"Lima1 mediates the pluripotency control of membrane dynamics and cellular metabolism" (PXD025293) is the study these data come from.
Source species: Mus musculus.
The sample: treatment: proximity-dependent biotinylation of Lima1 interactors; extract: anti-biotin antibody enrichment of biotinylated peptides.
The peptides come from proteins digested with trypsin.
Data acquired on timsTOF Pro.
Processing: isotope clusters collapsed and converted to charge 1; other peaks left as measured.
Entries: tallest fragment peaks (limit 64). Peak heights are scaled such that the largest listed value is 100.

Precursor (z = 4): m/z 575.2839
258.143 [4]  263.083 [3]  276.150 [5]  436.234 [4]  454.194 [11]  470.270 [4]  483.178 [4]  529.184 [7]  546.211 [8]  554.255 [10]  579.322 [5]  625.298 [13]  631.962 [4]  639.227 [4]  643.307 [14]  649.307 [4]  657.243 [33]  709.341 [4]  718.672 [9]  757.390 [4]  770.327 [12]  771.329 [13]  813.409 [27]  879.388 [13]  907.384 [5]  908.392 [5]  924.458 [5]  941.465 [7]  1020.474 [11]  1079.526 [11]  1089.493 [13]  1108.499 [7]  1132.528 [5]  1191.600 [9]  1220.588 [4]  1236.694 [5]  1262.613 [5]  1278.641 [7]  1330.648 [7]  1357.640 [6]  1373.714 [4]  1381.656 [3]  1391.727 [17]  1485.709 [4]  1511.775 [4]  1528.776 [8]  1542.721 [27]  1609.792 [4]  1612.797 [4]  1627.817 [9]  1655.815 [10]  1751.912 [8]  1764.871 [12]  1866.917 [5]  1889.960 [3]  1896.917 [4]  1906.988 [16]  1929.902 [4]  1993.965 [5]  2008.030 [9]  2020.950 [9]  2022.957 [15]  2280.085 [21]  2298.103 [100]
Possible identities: {"C(+39.99)FTHQIHLSIHQGIHTEEK": "leaning"}
Interpreted peaks: y2+ 276.150, y5+ 643.307, y7+ 813.409, y8+ 941.465, y10+ 1191.600, y11+ 1278.641, y12+ 1391.727, y13+ 1528.776, y16+ 1906.988, y17+ 2008.030, b4+ 529.184, b5+ 657.243, b6+ 770.327, b7+ 907.384, b7++ 454.194, b8+ 1020.474, b9++ 554.255, b10+ 1220.588, b11+ 1357.640, b12+ 1485.709, b13+ 1542.721, b14+ 1655.815, b17+ 2022.957, y2-H2O+ 258.143, y5-H2O+ 625.298, y12-H2O+ 1373.714, y13-NH3+ 1511.775, y15-H2O+ 1751.912, y16-NH3+ 1889.960, b5-H2O+ 639.227, b9-H2O+ 1089.493, a2+ 263.083, a7+ 879.388, a14+ 1627.817, p+ 2298.103, b7+ M+1 908.392